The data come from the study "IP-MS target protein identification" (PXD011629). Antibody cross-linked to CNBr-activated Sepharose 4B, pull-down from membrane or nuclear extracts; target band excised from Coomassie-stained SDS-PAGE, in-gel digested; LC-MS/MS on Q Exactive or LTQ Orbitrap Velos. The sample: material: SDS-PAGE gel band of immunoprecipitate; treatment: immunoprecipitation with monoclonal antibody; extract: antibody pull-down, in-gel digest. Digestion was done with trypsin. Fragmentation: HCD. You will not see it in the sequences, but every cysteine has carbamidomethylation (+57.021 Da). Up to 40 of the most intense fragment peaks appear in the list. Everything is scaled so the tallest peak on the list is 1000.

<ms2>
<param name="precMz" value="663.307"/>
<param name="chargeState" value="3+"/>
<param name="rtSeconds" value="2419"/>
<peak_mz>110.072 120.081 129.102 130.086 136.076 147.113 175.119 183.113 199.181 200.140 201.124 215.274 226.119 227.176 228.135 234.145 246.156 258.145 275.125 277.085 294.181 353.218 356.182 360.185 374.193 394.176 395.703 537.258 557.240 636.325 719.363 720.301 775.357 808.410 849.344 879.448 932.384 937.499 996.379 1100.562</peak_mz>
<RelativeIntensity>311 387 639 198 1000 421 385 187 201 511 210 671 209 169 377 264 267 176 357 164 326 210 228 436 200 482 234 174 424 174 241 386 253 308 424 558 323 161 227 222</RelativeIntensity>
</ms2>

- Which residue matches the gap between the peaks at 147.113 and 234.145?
  That is a gap of 87.032, so it matches serine (S) (residue mass 87.032).

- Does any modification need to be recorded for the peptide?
  Yes. Mods: oxidation on M10.

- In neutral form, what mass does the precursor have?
  First m/z − 1.00728, then × 3: 1986.899 Da.

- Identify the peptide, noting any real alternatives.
  HHVYVTAALM(+15.99)EYYCSK
Match confidence: almost certain

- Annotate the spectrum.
  136.076,imm. Y
129.102,y1-H2O
879.448,b8
394.176,y3
360.185,b6-H2O^2+
557.240,y4
849.344,y6
147.113,y1
720.301,y5
275.125,b2
932.384,y7-CH4SO
110.072,imm. H
808.410,b7
234.145,y2
719.363,b6-H2O
395.703,b7-H2O^2+
356.182,b3-H2O
996.379,y7
201.124,int. VT
374.193,b3
130.086,y1-NH3
183.113,int. VT-H2O
636.325,b5
537.258,b4
277.085,int. M(+15.99)E

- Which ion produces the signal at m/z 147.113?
  Peak at m/z 147.113, assigned y1: the last residue (K), charge 1+.